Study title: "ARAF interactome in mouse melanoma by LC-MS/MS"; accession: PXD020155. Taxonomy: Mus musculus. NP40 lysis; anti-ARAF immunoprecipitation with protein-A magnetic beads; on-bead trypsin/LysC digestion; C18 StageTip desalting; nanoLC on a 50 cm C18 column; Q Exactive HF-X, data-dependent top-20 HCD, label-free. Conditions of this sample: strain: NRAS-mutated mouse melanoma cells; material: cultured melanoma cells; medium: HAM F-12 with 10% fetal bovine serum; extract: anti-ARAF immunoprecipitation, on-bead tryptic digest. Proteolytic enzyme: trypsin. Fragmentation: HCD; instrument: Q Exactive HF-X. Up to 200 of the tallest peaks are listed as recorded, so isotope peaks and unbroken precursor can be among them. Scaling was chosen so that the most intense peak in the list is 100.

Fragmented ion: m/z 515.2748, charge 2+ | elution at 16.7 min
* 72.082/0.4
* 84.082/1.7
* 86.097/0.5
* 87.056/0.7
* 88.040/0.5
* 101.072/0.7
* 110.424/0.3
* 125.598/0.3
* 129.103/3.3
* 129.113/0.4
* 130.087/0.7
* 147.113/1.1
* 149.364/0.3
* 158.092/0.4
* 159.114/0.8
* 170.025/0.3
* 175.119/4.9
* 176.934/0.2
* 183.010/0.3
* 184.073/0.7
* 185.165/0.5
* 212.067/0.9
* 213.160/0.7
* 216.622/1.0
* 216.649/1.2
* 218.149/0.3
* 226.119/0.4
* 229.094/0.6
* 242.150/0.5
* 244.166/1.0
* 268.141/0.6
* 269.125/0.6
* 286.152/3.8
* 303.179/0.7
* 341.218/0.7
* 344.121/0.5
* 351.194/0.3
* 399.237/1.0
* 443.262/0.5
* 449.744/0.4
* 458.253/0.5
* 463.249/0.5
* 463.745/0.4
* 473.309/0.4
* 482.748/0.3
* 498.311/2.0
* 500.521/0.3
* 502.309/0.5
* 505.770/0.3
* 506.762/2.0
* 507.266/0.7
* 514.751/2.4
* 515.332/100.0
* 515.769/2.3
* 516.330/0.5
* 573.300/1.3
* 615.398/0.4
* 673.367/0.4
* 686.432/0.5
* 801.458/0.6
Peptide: NNDALRQAK
Estimated confidence: confident
Modifications: none | Calculated monoisotopic mass: 1028.5363 Da | Mass error: -1.2 ppm | Explained intensity: 12% | Bonds covered: 7 of 8 | Observed mass: 1028.535 Da | Order not fixed by the main ion series: R6-Q7
Identified fragments: 84.082 = imm K-NH3; 86.097 = imm L/I; 87.056 = a1; 88.040 = imm D; 101.072 = imm Q; 129.103 = y1-H2O; 129.113 = imm R; 130.087 = y1-NH3; 147.113 = y1; 212.067 = b2-NH3; 218.149 = y2; 229.094 = b2; 344.121 = b3; 449.744 = y8-NH3^2; 458.253 = y8^2; 502.309 = y4; 506.762 = p-NH3^2; 507.266 = p-NH3^2 13C; 615.398 = y5; 686.432 = y6; 801.458 = y7